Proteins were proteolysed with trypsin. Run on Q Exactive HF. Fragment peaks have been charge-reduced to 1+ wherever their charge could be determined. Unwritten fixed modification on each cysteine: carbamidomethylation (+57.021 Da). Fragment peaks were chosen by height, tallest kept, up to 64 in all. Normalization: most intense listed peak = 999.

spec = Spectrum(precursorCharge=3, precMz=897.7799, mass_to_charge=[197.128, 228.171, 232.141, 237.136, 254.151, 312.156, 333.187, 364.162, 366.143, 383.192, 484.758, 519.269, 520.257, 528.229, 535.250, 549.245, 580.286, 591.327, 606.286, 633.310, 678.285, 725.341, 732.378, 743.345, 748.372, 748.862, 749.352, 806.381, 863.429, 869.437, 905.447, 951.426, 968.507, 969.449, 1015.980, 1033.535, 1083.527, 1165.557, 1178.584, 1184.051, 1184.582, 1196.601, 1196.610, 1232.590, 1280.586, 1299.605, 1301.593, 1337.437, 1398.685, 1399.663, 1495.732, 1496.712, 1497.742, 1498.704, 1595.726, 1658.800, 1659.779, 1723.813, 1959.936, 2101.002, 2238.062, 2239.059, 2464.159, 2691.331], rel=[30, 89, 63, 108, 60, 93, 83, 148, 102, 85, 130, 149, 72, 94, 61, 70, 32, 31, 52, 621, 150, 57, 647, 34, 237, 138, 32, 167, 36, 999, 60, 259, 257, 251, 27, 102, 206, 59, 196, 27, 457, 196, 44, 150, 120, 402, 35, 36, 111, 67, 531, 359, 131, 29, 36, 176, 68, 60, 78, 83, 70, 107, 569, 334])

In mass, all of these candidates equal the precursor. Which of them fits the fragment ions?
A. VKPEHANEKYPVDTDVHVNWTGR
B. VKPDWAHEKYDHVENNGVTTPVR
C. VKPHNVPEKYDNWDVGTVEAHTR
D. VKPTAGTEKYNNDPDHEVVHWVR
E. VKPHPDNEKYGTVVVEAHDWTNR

Answer: A
Ion matches (b and y): 27 for A, 4 for B, 4 for C, 4 for D and 5 for E.

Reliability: 0.99
Marked peaks: y2 +GR 232.141; y3 +T 333.187; y4 +W 519.269; y5 +N 633.310; y6 +V 732.378; y7 +H 869.437; y8 +V 968.507; y8(2+) 484.758; y9 +D 1083.527; y10 +T 1184.582; y11 +D 1299.605; y12 +V 1398.685; y13 +P 1495.732; y13(2+) 748.372; y14 +Y 1658.800; y18 2101.002; y19 +H 2238.062; y20(2+) +E 1184.051; y21 +P 2464.159; y21(2+) 1232.590; b2 +VK 228.171; b5 +PEH 591.327; b8 +ANE 905.447; b9 +K 1033.535; b10 +Y 1196.601; b15 1723.813; b17 +VH 1959.936; b10-18 1178.584; p 2691.331; int. PV 197.128; int. VH 237.136; int. PVD 312.156; int. PEH 364.162; int. PVDTD 528.229; int. NEKY 535.250; int. PEHAN 549.245; int. PEHANE 678.285; y19+i 2239.059